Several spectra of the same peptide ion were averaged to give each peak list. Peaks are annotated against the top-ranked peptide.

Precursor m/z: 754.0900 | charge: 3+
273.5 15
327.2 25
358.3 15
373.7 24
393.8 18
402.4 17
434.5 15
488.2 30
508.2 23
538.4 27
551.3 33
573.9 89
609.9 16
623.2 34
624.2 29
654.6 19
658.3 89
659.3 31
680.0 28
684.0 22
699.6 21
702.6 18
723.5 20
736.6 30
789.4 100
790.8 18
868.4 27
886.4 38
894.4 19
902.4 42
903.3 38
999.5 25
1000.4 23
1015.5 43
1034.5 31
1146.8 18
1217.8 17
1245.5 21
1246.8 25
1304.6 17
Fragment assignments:
789.4  y7
658.3  y6
573.9  b10++
1015.5  y9
902.4  y8
886.4  b8
623.2  b11++
659.3  y6 isotope
1034.5  b19-H2O++
488.2  y4
736.6  b13++
680.0  b12++
868.4  b8-H2O
508.2  y9++ or b9-H2O++
Possible peptides: {"RTVTMLPSFIVILMGLDPTR": "strong, 90%"}
Mods: none
Molecular formula: C102H174N26O27S2
Share of listed intensity explained: 53%
Backbone bonds with an ion: 7 of 19
From protein: Divalent metal cation transporter MntH (mntH, P0A769)

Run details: In terms of species, the sample is from Escherichia coli. Tandem mass spectra were obtained by HCD. Fragment tolerance: 0.5 m/z.